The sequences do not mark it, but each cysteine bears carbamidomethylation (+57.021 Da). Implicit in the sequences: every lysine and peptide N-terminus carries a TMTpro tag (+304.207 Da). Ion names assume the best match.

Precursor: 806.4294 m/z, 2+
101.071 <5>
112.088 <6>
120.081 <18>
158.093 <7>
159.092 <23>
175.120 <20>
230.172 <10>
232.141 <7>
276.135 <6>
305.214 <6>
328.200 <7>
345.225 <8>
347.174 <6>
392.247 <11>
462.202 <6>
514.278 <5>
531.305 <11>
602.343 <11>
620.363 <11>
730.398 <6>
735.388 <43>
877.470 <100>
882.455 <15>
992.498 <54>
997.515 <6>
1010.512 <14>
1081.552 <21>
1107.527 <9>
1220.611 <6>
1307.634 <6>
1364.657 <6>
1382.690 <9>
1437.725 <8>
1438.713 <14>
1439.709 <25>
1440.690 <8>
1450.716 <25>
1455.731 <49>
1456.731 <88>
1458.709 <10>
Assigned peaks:
175.120 y1 +R
232.141 y2 +G
345.225 y3 +L
531.305 y4 +W
602.343 y5 +A
730.398 y6 +Q
877.470 y7 +F
992.498 y8 +D
1107.527 y9 +D
1220.611 y10 +L
392.247 b1 +S
620.363 b3 +LD
735.388 b4 +D
882.455 b5 +F
1010.512 b6 +Q
1081.552 b7 +A
1437.725 b10 +WLG
158.093 y1-NH3
328.200 y3-NH3
514.278 y4-NH3
276.135 internal FQ
347.174 internal FQA
462.202 internal DFQA
101.071 Q immonium
112.088 R-NH3 immonium
120.081 F immonium
159.092 W immonium
305.214 intact tag
What it could be: {"SLDDFQAWLGR": 0.99}
Modified residues: only the fixed ones
Formula: C67[13C]7H111N17[15N]2O21
Backbone bonds with an ion: 10 of 10
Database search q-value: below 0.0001
Taxon: Mus musculus
Neutral mass: 1610.844 Da
Order not fixed by the main ion series: none

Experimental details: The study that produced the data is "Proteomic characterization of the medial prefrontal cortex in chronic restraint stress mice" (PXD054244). Origin (species): Mus musculus. Conditions of this sample: material: medial prefrontal cortex. Digestion protease: trypsin. The measurements were made on Orbitrap Fusion Lumos.